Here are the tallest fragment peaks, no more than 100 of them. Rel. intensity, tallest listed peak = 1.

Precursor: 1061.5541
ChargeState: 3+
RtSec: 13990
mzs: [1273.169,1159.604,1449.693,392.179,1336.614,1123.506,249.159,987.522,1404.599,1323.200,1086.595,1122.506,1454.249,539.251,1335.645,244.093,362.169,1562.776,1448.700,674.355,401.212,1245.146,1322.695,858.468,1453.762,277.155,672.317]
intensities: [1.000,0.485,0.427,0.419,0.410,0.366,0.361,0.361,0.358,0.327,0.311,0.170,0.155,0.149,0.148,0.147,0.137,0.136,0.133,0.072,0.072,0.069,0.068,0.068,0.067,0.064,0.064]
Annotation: a2 (249.159) | b2 (277.155) | internal-DFV (362.169) | b3 (392.179) | b4 (539.251) | y6 (674.355) | y8 (858.468) | y9 (987.522) | y10 (1086.595) | y22^2 (1159.604) | y25^2 (1273.169) | y26^2 (1322.695) | y28^2 (1453.762)
Possible sequences:
#1 YIDFVGGIGVLNLGHC[+57.0215]NPAVVEAIQTQAAR (0.85)
#2 other (0.15)
Modified residues: carbamidomethylation on C16 | Theoretical neutral mass: 3181.6343 Da | Error: +2.0 ppm | Bonds covered: 9 of 29 | Precursor neutral mass: 3181.640 Da

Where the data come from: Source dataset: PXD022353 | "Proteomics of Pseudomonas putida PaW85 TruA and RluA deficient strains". The sample was taken from Pseudomonas putida KT2440. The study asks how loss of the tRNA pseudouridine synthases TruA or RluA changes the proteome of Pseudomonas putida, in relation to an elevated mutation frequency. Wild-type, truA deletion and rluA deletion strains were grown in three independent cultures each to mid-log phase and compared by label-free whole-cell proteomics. Sample details: strain: PaW85 (KT2440 isogenic); material: whole cells; genotype: wild type; medium: M9 glucose + casamino acids; time: mid-log phase. The digestion used trypsin. The mass spectrometer used for acquisition was LTQ Orbitrap XL.